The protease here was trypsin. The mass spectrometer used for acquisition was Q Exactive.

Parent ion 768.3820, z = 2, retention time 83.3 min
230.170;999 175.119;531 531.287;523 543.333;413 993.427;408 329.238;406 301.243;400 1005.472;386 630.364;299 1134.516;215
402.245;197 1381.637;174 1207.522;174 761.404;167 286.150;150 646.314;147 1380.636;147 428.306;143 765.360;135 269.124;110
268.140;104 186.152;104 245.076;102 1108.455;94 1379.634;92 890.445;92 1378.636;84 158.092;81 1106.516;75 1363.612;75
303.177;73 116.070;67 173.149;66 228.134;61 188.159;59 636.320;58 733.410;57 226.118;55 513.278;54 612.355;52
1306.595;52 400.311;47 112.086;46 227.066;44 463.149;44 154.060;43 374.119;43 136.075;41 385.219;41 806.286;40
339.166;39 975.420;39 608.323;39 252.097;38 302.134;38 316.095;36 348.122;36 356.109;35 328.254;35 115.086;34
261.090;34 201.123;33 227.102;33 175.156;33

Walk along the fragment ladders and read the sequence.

The precursor ion (m/z 768.3820, charge 2+) has a neutral mass of 1534.749 Da.

y ions in order from the C-terminus, measured from water plus a proton (19.018):
y1 175.119: +156.101 = R
y2 303.177: +128.058 = Q
y3 402.245: +99.068 = V
y4 531.287: +129.042 = E
y5 646.314: +115.027 = D
y? 993.427: +347.113 = a stretch of undetermined residues
y? 1108.455: +115.028 = D
y? 1207.522: +99.067 = V
Last y ion to whole peptide (MH+): 328.23 = V with the terminal +229.16

The b-ion series, read from the N-terminus, with a start of 1.007 (one proton):
b1 329.238: +328.231 = V with the terminal +229.16
b2 428.306: +99.068 = V
b3 543.333: +115.027 = D
b4 630.364: +87.031 = S
b5 761.404: +131.040 = M
b6 890.445: +129.041 = E
b7 1005.472: +115.027 = D
b8 1134.516: +129.044 = E
Step from the last b ion to MH+ less water: 383.23 = a stretch of undetermined residues

The matched sequence, [+229.1629]-VVDSMEDEVQR, has a theoretical mass of 1534.750 Da.

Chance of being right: 99%
Annotated peaks:
  112.086 immonium R-NH3
  158.092 y1-NH3
  175.119 y1
  227.066 internal-ED-H2O
  228.134 internal-VQ
  230.170 tag ion
  245.076 internal-ED
  261.090 internal-ME
  286.150 y2-NH3
  301.243 a1
  302.134 internal-VDS
  303.177 y2
  329.238 b1
  348.122 internal-SME
  356.109 internal-EDE-H2O
  374.119 internal-EDE
  385.219 y3-NH3
  400.311 a2
  402.245 y3
  428.306 b2
  463.149 internal-DSME
  513.278 y4-H2O
  531.287 y4
  543.333 b3
  612.355 b4-H2O
  630.364 b4
  646.314 y5
  733.410 a5
  761.404 b5
  890.445 b6
  975.420 y8-H2O
  993.427 y8
  1005.472 b7
  1106.516 a8
  1108.455 y9
  1134.516 b8
  1207.522 y10